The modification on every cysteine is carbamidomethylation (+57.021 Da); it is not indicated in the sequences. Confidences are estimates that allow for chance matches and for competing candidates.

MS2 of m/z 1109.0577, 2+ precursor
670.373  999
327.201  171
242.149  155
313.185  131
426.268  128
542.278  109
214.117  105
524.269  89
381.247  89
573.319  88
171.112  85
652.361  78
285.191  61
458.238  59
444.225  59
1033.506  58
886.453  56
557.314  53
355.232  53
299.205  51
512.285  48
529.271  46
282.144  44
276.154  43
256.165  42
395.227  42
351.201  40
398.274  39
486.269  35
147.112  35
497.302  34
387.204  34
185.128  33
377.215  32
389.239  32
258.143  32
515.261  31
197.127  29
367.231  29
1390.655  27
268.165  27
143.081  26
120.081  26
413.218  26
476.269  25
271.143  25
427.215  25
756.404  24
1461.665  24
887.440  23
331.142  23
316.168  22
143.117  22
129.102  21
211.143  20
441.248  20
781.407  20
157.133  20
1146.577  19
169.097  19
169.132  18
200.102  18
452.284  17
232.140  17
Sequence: VAAALMAQADELFSEPPSIEK (confident)
Mods: none; Formula: C98H157N23O33S; Intensity explained: 76%; Backbone bonds with an ion: 15 of 20; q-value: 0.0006; Neutral mass: 2216.101 Da; Order not fixed by the main ion series: V1-A2, A7-Q8, D10-L12, S14-E15
Peak labels: imm. F 120.081 | y1-H2O 129.102 | int AA 143.081 | a2 143.117 | y1 147.112 | int AL-CO 157.133 | b2 171.112 | int AL 185.128 | int AQ 200.102 | int AAA 214.117 | b3 242.149 | int AAL 256.165 | y2-H2O 258.143 | y2 276.154 | int PPS 282.144 | a4 285.191 | b4 313.185 | int ALM 316.168 | int AAAL 327.201 | int MAQ 331.142 | int AALM 387.204 | y3 389.239 | int PPSI 395.227 | a5 398.274 | b5 426.268 | int PSIE 427.215 | int LMAQ 444.225 | y4 476.269 | int PPSIE 524.269 | b6 557.314 | y5 573.319 | y6-H2O 652.361 | y6 670.373 | b8 756.404 | y7-H2O 781.407 | y8 886.453 | y9 1033.506 | y12 1390.655

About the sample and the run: The protease used was trypsin. MS used: Q Exactive. These are deconvoluted peaks, so an ion of higher charge, the precursor included, can appear at its 1+ m/z.